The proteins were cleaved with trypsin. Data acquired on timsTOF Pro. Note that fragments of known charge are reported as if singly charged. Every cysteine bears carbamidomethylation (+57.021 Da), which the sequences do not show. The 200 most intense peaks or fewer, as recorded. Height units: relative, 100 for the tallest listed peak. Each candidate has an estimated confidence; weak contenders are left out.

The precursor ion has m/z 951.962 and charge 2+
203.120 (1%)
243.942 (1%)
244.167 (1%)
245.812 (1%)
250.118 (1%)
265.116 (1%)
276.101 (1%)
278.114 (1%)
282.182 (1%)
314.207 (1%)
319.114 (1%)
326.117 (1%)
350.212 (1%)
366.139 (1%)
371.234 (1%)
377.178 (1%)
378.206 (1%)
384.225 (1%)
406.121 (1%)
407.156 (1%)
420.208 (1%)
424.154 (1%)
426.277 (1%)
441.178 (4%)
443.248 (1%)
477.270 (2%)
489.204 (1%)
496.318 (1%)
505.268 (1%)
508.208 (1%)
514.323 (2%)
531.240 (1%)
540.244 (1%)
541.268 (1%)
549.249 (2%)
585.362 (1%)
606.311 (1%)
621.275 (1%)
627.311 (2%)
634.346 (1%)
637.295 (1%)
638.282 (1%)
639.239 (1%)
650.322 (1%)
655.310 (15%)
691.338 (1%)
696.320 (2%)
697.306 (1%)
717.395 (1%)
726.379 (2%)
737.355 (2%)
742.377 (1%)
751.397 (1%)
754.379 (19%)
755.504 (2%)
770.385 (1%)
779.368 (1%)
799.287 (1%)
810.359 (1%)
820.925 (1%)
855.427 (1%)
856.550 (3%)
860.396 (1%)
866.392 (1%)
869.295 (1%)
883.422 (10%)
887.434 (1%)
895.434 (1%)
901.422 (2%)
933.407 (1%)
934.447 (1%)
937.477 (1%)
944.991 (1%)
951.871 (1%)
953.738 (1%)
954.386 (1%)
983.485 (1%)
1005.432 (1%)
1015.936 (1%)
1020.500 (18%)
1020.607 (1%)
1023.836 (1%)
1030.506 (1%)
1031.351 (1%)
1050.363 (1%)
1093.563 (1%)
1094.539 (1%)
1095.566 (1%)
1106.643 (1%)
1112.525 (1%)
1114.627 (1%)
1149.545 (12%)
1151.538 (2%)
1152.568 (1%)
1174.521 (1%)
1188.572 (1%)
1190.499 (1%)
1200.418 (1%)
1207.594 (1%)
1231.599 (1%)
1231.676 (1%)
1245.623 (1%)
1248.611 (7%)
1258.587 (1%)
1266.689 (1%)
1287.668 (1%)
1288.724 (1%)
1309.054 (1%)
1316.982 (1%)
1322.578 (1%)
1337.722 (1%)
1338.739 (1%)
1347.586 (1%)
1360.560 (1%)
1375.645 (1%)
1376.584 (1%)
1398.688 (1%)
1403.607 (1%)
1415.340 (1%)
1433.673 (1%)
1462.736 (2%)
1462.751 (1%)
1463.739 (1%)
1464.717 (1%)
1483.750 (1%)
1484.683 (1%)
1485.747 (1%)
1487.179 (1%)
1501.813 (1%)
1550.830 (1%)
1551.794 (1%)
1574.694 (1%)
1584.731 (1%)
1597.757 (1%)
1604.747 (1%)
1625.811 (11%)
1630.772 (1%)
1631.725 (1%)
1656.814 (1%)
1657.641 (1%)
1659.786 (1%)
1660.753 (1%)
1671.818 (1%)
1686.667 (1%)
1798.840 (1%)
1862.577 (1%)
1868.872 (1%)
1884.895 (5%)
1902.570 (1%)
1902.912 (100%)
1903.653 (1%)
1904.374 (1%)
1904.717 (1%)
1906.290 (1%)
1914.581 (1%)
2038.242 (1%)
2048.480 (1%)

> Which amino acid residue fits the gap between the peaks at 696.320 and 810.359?
Difference 114.039, in line with asparagine (N) (residue mass 114.043).

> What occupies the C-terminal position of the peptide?
K, lysine.

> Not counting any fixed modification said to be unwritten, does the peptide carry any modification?
Yes: hydroxyisobutyrylation on K4.

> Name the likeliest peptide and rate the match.
NYYK(hib)VEPLNFEGSEK
Estimated probability: 90%

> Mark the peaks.
* 250.118 = a2
* 278.114 = b2
* 314.207 = int(K(hib)V)
* 420.208 = y4
* 424.154 = b3-NH3
* 441.178 = b3
* 443.248 = int(K(hib)VE)
* 477.270 = int(YK(hib)V)
* 531.240 = y5-H2O
* 541.268 = int(YYK(hib))
* 549.249 = y5
* 606.311 = int(YK(hib)VE)
* 627.311 = a4
* 637.295 = b4-H2O
* 638.282 = b4-NH3
* 655.310 = b4
* 696.320 = y6
* 726.379 = a5
* 737.355 = b5-NH3
* 754.379 = b5
* 810.359 = y7
* 855.427 = a6
* 866.392 = b6-NH3
* 883.422 = b6
* 1020.500 = y9
* 1093.563 = b8
* 1149.545 = y10
* 1207.594 = b9
* 1248.611 = y11
* 1462.736 = y12
* 1463.739 = y12 isotope
* 1625.811 = y13
* 1902.912 = precursor

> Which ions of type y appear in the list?
y4, y5, y6, y7, y9, y10, y11, y12 and y13.

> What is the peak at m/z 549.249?
The ion observed at m/z 549.249 is y5. It represents the last 5 residues (EGSEK), charge 1+.

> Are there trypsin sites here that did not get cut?
None present.

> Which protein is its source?
Beta-hexosaminidase subunit beta (Hexb, P20060), residues 441 to 455.